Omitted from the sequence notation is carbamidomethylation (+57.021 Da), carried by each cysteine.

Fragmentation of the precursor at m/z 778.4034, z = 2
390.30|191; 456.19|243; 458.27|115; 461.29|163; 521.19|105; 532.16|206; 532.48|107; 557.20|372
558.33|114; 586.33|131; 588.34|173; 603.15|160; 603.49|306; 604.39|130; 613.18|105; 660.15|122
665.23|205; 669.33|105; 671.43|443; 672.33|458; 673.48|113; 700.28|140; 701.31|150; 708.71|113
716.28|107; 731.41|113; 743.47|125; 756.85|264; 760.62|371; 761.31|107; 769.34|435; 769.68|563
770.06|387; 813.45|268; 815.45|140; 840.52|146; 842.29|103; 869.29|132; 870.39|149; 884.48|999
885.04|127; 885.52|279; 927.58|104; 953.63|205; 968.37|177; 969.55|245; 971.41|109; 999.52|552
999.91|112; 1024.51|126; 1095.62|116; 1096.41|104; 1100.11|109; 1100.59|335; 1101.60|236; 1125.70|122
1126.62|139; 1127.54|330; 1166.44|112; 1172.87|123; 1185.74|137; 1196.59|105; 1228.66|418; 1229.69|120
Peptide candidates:
1) DVIGATDPALAAAGSAR - very strong, 99%
Modifications: none
Calculated monoisotopic mass: 1554.8002 Da
Precursor error: -5.1 ppm
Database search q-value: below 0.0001
Source protein: Nucleoside-diphosphate kinase (AB1Y20_021598, A0AB34JL33)
Protein positions: 208-224
Taxon: Prymnesium parvum
Residues the ladder does not order: D1-V2, G4-A5, P8-A9, G14-R17
Identified fragments: 390.30 y4; 456.19 b5; 461.29 y5; 532.16 y6; 557.20 b6; 558.33 b6 iso1; 586.33 y7-NH3 or y13²⁺; 603.49 y7; 604.39 y7 iso1; 671.43 y15²⁺; 672.33 b7; 673.48 b7 iso1; 716.28 y8; 769.68 p-H2O²⁺; 840.52 b9; 884.48 y10; 953.63 b10; 999.52 y11; 1024.51 b11; 1095.62 b12; 1100.59 y12; 1101.60 y12 iso1; 1166.44 b13; 1228.66 y14; 1229.69 y14 iso1

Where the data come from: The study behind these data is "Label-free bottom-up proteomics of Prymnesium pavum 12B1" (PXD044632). In terms of species, the sample is from Prymnesium parvum. Sample conditions: strain: 12B1; material: lyophilized cell pellet; extract: tryptic peptides (urea/SDS lysate). Protease for the digest: trypsin. Fragmentation was carried out by CID, with Orbitrap Fusion as the instrument. Fragment m/z values are accurate only to about 0.5.